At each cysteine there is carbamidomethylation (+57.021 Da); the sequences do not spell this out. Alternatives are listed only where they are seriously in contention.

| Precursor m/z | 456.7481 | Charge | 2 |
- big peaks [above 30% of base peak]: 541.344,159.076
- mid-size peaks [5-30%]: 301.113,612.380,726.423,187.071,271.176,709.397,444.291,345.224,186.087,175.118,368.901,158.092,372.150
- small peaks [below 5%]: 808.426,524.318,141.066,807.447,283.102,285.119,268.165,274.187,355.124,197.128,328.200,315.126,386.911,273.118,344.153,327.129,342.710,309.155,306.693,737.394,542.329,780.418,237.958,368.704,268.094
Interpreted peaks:
175.118 y(1) +R
274.187 y(2) +V
345.224 y(3) +A
444.291 y(4) +V
541.344 y(5) +P
271.176 y(5)^2
612.380 y(6) +A
306.693 y(6)^2
726.423 y(7) +N
187.071 b(2) +DA
301.113 b(3) +N
372.150 b(4) +A
158.092 y(1)-17
328.200 y(3)-17
524.318 y(5)-17
709.397 y(7)-17
283.102 b(3)-18
355.124 b(4)-17
159.076 a(2)
273.118 a(3)
344.153 a(4)
186.087 int(AN)
197.128 int(PV)
268.165 int(APV)
Putative peptide: DANAPVAVR (very high, 99%)
Modified residues: none | Monoisotopic mass: 911.4825 Da | Precursor error: -0.9 ppm | Explained intensity: 90% | Cleavages seen: 7 of 8 | Protein match: Thyroglobulin (TG, P01266) | Protein positions: 1582-1590 | Species: Homo sapiens | Residues the ladder does not order: D1-A2

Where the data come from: The biological source of the sample is Homo sapiens. The fragmentation method was HCD.